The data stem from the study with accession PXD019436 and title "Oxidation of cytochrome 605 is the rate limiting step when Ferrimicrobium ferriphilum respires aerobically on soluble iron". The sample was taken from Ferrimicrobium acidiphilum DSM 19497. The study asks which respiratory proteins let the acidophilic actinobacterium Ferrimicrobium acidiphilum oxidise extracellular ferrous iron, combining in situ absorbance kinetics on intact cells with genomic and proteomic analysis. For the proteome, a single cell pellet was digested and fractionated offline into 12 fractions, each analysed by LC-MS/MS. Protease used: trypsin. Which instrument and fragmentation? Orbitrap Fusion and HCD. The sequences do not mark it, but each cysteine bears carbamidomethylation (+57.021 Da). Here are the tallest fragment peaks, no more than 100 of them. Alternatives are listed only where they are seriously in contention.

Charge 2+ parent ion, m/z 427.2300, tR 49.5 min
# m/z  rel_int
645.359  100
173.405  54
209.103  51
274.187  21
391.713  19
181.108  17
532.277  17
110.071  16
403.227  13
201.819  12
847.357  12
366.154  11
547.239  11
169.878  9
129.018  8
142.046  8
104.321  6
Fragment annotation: {"645.359": "y5", "209.103": "b2", "274.187": "y2", "391.713": "y6^2", "181.108": "a2", "532.277": "y4", "110.071": "Imm-H", "403.227": "y3"}
Ranked matches: {"AHLEEVR": "confident, 99%"}
Formula: C36H60N12O12
Intensity explained: 66%
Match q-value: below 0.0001
Observed mass: 852.445 Da
Residues whose order the peaks leave open: V6-R7